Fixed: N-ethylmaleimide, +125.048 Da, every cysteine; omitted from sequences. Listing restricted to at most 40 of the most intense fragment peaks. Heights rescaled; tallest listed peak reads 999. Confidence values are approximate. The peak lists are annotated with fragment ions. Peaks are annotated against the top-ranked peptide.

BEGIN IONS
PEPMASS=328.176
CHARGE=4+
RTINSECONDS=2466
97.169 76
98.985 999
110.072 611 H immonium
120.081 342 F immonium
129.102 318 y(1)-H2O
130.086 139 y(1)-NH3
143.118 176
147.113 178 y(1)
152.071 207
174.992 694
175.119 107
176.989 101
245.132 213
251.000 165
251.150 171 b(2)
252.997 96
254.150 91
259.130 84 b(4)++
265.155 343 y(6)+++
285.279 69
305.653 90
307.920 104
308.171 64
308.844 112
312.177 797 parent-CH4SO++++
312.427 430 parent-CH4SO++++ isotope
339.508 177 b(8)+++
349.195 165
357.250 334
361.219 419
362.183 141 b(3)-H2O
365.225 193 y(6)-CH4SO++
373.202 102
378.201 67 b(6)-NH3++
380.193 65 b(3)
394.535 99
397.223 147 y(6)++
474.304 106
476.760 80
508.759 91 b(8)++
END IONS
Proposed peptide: HLEHVRPM(ox)FK (very high, 99%)
Modified residues: oxidation on M8 | Molecular formula: C59H92N18O14S | Share of listed intensity explained: 48% | Bond coverage: 5 of 9 | Taxon: Drosophila melanogaster | Precursor neutral mass: 1308.675 Da

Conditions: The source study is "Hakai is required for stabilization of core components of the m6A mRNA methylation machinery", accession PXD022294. Biological source: Drosophila melanogaster. Recorded for this sample: strain: S2R+; material: cells; genotype: control knockdown (lacZ dsRNA). The protein sample was treated with trypsin for digestion. The instrument was Q Exactive Plus, and the fragmentation method was HCD.